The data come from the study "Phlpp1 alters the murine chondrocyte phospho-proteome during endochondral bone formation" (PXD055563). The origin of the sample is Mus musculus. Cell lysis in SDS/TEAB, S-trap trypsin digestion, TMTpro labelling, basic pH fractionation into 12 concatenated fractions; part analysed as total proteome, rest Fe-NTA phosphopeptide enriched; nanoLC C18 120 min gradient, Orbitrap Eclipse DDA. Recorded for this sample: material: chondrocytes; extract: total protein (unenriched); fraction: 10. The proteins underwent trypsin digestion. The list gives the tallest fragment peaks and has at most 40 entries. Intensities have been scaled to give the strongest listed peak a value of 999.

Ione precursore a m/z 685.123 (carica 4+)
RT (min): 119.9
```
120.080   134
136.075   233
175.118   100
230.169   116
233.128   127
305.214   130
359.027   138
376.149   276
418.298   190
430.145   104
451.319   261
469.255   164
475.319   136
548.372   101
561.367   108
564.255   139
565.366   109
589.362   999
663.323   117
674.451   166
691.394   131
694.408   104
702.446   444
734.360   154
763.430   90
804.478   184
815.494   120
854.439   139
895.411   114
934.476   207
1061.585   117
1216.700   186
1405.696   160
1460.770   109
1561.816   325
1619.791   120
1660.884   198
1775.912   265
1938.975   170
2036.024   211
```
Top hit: (tmtpro)-LGNLPYDVTEDSIK(tmtpro)DFFR
Certainty: secure
Lower-ranked matches: none in contention
Calculated mass: 2736.4620 Da; Intensity explained: 61%; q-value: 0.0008; Protein match: Eukaryotic translation initiation factor 4B (Eif4b, Q8BGD9); Neutral mass: 2736.463 Da; Residues whose order the peaks leave open: E10-D11, S12-D15
Peak labels:
y1 175.118
y3 469.255
y7 1216.700
y9 1460.770
y10 1561.816
y11 1660.884
y12 1775.912
y13 1938.975
y14 2036.024
b1 418.298
b2 475.319
b3 589.362
b4 702.446
a3 561.367
a4 674.451
int. PYD 376.149
imm(F) 120.080
imm(Y) 136.075
whole tag 305.214